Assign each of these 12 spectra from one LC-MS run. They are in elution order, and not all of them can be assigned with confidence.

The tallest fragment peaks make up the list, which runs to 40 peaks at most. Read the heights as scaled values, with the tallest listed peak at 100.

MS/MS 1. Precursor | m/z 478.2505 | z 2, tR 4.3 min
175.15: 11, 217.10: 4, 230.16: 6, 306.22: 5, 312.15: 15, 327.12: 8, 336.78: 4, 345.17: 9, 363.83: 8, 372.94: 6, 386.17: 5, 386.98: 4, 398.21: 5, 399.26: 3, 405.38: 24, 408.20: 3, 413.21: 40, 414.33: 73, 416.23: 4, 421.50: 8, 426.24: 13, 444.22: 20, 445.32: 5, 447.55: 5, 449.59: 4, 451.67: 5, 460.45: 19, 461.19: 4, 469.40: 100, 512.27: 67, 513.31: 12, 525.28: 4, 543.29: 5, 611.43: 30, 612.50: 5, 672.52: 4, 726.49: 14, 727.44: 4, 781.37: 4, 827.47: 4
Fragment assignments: 175.15 is y1, 230.16 is b3, 306.22 is y5++, 312.15 is y2, 327.12 is b4-H2O, 345.17 is b4, 363.83 is y6++, 405.38 is y7-H2O++, 413.21 is y3, 414.33 is y7++, 416.23 is a5, 426.24 is b5-H2O, 444.22 is b5, 445.32 is b5 isotope, 469.40 is precursor-H2O++, 512.27 is y4, 513.31 is y4 isotope, 525.28 is b6-H2O, 543.29 is b6, 611.43 is y5, 612.50 is y5 isotope, 726.49 is y6, 727.44 is y6 isotope, 781.37 is b8, 827.47 is y7
Shortlist:
  GATDVVTHR: high
Molecular formula: C39H66N14O14 | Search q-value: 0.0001 | Source protein: Enoyl-CoA hydratase/isomerase domain-containing protein (Tb11.01.1910, Q383R4) | Position in protein: 643-651 | Order not shown by the fragments: G1-A2

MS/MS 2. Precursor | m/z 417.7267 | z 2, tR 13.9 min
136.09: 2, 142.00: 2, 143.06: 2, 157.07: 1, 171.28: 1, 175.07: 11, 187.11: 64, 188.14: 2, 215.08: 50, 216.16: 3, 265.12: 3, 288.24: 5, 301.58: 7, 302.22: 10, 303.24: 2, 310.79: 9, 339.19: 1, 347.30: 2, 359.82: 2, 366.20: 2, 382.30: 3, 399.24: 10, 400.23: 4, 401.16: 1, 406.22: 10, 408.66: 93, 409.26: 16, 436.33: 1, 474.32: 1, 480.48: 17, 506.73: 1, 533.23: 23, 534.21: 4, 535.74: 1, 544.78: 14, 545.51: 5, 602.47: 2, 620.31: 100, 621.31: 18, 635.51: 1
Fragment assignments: 175.07 is y1, 187.11 is a2, 215.08 is b2, 302.22 is b3, 310.79 is y5++, 399.24 is b4, 400.23 is b4 isotope, 408.66 is precursor-H2O++, 533.23 is y4, 534.21 is y4 isotope, 620.31 is y5, 621.31 is y5 isotope
Shortlist:
  TLSPNFR: fairly high
Molecular formula: C37H59N11O11 | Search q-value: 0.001 | Source protein: Uncharacterized protein (Tb11.01.1840, Q383S1) | Position in protein: 82-88 | Order not shown by the fragments: T1-L2, N5-F6

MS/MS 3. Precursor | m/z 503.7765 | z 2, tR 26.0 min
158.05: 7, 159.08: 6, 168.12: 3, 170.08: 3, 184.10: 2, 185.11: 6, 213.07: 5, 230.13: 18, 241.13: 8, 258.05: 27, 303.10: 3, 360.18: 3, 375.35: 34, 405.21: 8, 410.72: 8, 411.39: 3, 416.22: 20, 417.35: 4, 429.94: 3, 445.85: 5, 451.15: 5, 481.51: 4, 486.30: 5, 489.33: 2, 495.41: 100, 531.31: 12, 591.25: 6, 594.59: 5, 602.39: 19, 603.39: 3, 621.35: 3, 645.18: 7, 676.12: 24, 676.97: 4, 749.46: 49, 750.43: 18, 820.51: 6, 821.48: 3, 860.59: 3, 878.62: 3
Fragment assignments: 230.13 is a2, 241.13 is b2-NH3, 258.05 is b2, 303.10 is y2, 375.35 is y6++, 405.21 is b3, 410.72 is y7++, 416.22 is y3, 417.35 is y3 isotope, 531.31 is y4, 591.25 is b5, 602.39 is y5, 603.39 is y5 isotope, 749.46 is y6, 750.43 is y6 isotope, 820.51 is y7, 821.48 is y7 isotope, 860.59 is b7
Shortlist:
  WAFADIRK: high
Molecular formula: C48H71N13O11 | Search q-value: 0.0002 | Source protein: AMP-dependent synthetase/ligase domain-containing protein (Tb06.4M18.120, Q584V5) | Position in protein: 90-97 | Order not shown by the fragments: none

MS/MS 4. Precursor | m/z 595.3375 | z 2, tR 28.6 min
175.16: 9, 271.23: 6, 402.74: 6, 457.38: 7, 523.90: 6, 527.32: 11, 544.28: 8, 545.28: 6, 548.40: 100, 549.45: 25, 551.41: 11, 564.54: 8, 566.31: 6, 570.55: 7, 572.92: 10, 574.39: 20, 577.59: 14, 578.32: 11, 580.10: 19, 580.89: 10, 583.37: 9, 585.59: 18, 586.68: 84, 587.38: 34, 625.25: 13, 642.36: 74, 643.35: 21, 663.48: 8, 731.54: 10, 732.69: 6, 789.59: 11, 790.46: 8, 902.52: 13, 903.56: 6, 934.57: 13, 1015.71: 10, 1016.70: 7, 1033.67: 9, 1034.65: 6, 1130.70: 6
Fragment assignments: 175.16 is y1, 271.23 is y2-NH3, 527.32 is b5, 548.40 is y4, 549.45 is y4 isotope, 586.68 is precursor-H2O++, 625.25 is b6-NH3, 642.36 is b6, 643.35 is b6 isotope, 663.48 is y5, 902.52 is b8, 903.56 is b8 isotope, 934.57 is y8, 1015.71 is b9, 1016.70 is b9 isotope, 1033.67 is y9, 1034.65 is y9 isotope
Shortlist:
  RVAAEDFILR: high
Molecular formula: C53H88N16O15 | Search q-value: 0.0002 | Source protein: Mitochondrial RNA binding complex 1 subunit (Tb03.30P12.70, Q57ZF2) | Position in protein: 128-137 | Order not shown by the fragments: A3-E5, F7-I8

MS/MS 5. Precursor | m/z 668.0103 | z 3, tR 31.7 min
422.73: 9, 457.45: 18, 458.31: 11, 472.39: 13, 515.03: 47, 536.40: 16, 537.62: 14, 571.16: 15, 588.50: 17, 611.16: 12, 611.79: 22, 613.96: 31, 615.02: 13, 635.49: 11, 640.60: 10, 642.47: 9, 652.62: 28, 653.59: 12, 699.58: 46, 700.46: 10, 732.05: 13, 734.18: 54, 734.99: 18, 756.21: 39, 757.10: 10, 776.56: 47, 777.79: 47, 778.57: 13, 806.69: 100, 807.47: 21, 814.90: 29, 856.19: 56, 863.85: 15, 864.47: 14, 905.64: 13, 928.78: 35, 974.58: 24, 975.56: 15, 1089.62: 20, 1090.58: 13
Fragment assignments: 457.45 is b8++, 515.03 is b9++, 536.40 is y4, 588.50 is b10++, 613.96 is y9++, 635.49 is a6, 652.62 is b11++, 699.58 is y5, 700.46 is y5 isotope, 734.18 is b12++, 776.56 is b7, 928.78 is b15++, 974.58 is y7, 975.56 is y7 isotope, 1089.62 is y8, 1090.58 is y8 isotope
Shortlist:
  LPRPQALHDFQYPYEK: high
Molecular formula: C94H136N24O25 | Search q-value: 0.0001 | Source protein: Uncharacterized protein (Tb11.01.6620, Q381T7) | Position in protein: 54-69 | Order not shown by the fragments: L1-L7, P13-E15

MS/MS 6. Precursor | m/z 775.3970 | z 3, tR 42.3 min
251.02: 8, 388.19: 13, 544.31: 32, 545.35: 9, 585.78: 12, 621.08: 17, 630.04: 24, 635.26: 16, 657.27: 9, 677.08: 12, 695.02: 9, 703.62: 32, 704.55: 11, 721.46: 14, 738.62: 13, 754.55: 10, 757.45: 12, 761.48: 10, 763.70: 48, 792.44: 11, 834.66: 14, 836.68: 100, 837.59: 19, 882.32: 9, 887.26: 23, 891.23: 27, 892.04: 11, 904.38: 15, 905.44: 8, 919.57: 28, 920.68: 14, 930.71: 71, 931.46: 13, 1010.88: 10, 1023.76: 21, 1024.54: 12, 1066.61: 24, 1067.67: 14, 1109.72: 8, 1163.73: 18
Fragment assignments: 544.31 is y6, 545.35 is y6 isotope, 621.08 is b12-H2O++, 630.04 is b12++, 657.27 is y7, 703.62 is b13++, 754.55 is y8-H2O, 834.66 is b15++, 891.23 is b16++, 919.57 is y9, 920.68 is y9 isotope, 930.71 is b17-H2O++, 1010.88 is b19++, 1066.61 is y10, 1067.67 is y10 isotope
Shortlist:
  TVVRPASNSC[Carbamidomethyl]SVFFDIPAAGTK: low

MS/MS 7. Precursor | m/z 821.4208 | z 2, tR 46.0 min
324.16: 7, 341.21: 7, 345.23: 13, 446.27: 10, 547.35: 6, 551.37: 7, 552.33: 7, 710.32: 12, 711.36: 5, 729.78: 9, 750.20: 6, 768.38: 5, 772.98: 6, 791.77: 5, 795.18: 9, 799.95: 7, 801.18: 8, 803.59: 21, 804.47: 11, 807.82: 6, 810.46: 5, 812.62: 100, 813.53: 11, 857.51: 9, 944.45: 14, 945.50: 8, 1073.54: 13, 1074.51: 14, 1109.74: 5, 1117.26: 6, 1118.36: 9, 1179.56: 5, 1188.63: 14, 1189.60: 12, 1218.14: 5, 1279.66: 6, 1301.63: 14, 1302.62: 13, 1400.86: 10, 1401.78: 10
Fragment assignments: 324.16 is b3-NH3, 341.21 is b3, 345.23 is y3, 446.27 is y4, 547.35 is y5, 551.37 is b5-H2O, 710.32 is y6, 711.36 is y6 isotope, 768.38 is b7-NH3, 812.62 is precursor-H2O++, 857.51 is y7, 944.45 is y8, 945.50 is y8 isotope, 1073.54 is y9, 1179.56 is b10-NH3, 1188.63 is y10, 1189.60 is y10 isotope, 1279.66 is b11-H2O, 1301.63 is y11, 1302.62 is y11 isotope, 1400.86 is y12, 1401.78 is y12 isotope
Shortlist:
  QLVLDESFYTTPTK: high
Molecular formula: C75H116N16O25 | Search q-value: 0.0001 | Source protein: RNA-editing complex protein MP81 (25N14.30, Q586L9) | Position in protein: 146-159 | Order not shown by the fragments: Q1-L2, P12-K14

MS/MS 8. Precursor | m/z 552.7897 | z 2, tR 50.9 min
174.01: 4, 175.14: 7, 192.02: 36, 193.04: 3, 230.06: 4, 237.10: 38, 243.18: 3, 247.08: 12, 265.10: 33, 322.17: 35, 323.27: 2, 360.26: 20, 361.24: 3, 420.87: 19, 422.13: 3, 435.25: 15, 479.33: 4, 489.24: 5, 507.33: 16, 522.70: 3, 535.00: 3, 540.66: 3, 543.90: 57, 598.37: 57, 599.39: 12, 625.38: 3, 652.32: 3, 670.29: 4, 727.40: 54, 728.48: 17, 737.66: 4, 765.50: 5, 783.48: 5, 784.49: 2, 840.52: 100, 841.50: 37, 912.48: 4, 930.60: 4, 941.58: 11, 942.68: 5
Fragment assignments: 175.14 is y1, 237.10 is a2, 247.08 is b2-H2O, 265.10 is b2, 322.17 is y2, 360.26 is b3-H2O, 420.87 is y6++, 435.25 is y3, 479.33 is a4, 489.24 is b4-H2O, 507.33 is b4, 543.90 is precursor-H2O++, 598.37 is y4, 599.39 is y4 isotope, 652.32 is b5-H2O, 670.29 is b5, 727.40 is y5, 728.48 is y5 isotope, 765.50 is b6-H2O, 783.48 is b6, 784.49 is b6 isotope, 840.52 is y6, 841.50 is y6 isotope, 912.48 is b7-H2O, 930.60 is b7, 941.58 is y7, 942.68 is y7 isotope
Shortlist:
  YTIEYLFR: high
Molecular formula: C54H77N11O14 | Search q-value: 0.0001 | Source protein: Ribosomal protein L9 domain-containing protein (Tb05.6E7.50, Q57UC5) | Position in protein: 201-208 | Order not shown by the fragments: none

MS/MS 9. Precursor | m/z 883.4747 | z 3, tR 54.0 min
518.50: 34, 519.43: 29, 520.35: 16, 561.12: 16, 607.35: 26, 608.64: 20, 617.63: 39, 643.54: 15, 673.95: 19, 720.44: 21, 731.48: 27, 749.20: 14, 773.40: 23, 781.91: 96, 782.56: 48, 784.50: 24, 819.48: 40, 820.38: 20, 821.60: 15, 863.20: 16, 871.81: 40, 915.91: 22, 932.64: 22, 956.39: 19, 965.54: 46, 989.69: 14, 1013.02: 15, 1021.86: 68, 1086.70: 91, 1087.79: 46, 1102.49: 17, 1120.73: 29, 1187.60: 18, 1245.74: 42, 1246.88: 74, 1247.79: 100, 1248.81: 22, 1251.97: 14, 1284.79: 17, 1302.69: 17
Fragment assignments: 561.12 is b11++, 607.35 is y5, 608.64 is b12-H2O++, 617.63 is b12++, 673.95 is b13++, 720.44 is y6, 731.48 is b14++, 781.91 is b15++, 819.48 is y7, 820.38 is y7 isotope, 915.91 is b18++, 932.64 is y8, 965.54 is b19++, 989.69 is y9, 1021.86 is b20++, 1086.70 is y10, 1087.79 is y10 isotope, 1120.73 is b11, 1187.60 is y11 or b23++, 1246.88 is y23++, 1251.97 is b24++, 1302.69 is y12
Shortlist:
  GVATVHNTQLVLLDTPGIVIC[Carbamidomethyl]NGEK: high
Molecular formula: C115H194N32O37S | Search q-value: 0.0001 | Source protein: G domain-containing protein (Tb11.03.0660, Q387K3) | Position in protein: 133-157 | Order not shown by the fragments: G1-V2, A3-V11, C21-E24

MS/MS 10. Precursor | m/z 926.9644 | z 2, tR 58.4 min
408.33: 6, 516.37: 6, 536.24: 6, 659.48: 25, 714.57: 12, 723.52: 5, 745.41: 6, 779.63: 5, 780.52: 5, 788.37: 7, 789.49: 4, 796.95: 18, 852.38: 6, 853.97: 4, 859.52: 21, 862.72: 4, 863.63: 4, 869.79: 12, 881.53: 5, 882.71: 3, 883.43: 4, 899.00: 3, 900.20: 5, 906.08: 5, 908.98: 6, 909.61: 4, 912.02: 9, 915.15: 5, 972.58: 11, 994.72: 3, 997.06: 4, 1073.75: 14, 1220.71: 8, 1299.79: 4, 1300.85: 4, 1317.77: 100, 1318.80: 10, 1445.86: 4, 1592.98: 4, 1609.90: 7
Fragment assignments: 408.33 is b3, 516.37 is y5, 536.24 is b4, 659.48 is y12++, 714.57 is y13-H2O++, 723.52 is y13++, 745.41 is y7, 780.52 is b6, 796.95 is y14++, 859.52 is y8, 863.63 is b7-H2O, 881.53 is b7, 882.71 is b7 isotope, 972.58 is y9, 994.72 is b8, 1073.75 is y10, 1220.71 is y11, 1299.79 is y12-H2O, 1300.85 is y12-NH3, 1317.77 is y12, 1318.80 is y12 isotope, 1445.86 is y13, 1609.90 is b14
Shortlist:
  FIFQPFTLNNDGSQPK: high
Molecular formula: C86H125N21O25 | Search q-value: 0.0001 | Source protein: Choline dehydrogenase, putative (Tb10.70.7840, Q38CJ1) | Position in protein: 359-374 | Order not shown by the fragments: F1-I2, N10-D11, G12-Q14, P15-K16

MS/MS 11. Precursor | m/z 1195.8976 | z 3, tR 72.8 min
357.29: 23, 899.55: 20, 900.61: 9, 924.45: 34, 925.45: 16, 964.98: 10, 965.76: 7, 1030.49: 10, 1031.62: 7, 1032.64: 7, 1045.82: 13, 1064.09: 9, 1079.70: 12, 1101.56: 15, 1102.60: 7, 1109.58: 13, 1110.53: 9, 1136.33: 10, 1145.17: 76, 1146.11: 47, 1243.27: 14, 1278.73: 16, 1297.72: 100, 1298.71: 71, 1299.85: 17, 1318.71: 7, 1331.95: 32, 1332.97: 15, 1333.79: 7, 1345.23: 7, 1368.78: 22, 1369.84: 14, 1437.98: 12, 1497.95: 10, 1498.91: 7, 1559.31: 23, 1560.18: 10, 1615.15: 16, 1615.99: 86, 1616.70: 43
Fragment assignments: 357.29 is y3, 899.55 is y8, 900.61 is y8 isotope, 924.45 is b8, 925.45 is b8 isotope, 964.98 is b17++, 1030.49 is y9, 1031.62 is y9 isotope, 1101.56 is y10, 1102.60 is y10 isotope, 1109.58 is b19++, 1136.33 is b20-H2O++ or b20-NH3++, 1145.17 is b20++, 1243.27 is b22++, 1278.73 is b23++, 1297.72 is y12, 1298.71 is y12 isotope, 1318.71 is b12, 1331.95 is y24++, 1368.78 is y13, 1369.84 is y13 isotope, 1497.95 is y14, 1498.91 is y14 isotope, 1615.15 is b29++
Shortlist:
  SLAAMYMRPPVTC[Carbamidomethyl]YTDAC[Carbamidomethyl]EAPVAMWDGAIPLK: fairly high
Molecular formula: C158H245N39O46S5 | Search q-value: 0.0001 | Source protein: Small ribosomal subunit protein mS29 (Tb06.3A7.780, Q585C2) | Position in protein: 9-40 | Order not shown by the fragments: S1-R8, P9-T12, C13-A17, P21-V22, W25-I29, P30-K32

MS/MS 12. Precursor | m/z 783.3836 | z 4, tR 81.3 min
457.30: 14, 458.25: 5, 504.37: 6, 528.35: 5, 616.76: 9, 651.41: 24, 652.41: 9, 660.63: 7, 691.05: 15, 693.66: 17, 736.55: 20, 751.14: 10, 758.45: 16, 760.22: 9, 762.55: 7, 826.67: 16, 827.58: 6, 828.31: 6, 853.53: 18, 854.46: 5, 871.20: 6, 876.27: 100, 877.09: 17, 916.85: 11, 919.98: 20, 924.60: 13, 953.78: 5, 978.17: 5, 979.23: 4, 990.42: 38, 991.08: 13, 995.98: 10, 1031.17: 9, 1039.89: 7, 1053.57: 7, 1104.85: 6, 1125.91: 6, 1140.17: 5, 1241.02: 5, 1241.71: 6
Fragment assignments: 504.37 is y4, 616.76 is b16+++, 651.41 is y5, 652.41 is y5 isotope, 691.05 is y12++, 693.66 is b18+++, 736.55 is b19+++, 760.22 is b20+++, 762.55 is b13++, 826.67 is b14++, 853.53 is y7, 854.46 is y7 isotope, 876.27 is b15++, 924.60 is y8 or b16++, 990.42 is b17++, 1039.89 is b18++, 1053.57 is y9, 1241.02 is b22++
Shortlist:
  TGIHYSDVLDHWVQVPMVEAAMFEVEK: fairly high
Molecular formula: C142H212N34O42S2 | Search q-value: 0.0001 | Source protein: 39S ribosomal protein L28, mitochondrial (Tb06.4F7.280, Q586A2) | Position in protein: 106-132 | Order not shown by the fragments: T1-V13, A21-M22, E24-K27

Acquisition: The sample was sourced from Trypanosoma brucei brucei TREU927. The sample: strain: TREU927; material: affinity-purified mitoribosomal small subunit assembly intermediate. Proteolysis was carried out with trypsin. What were the spectra measured on? LTQ Orbitrap Elite. Fragment tolerance: 0.5 m/z.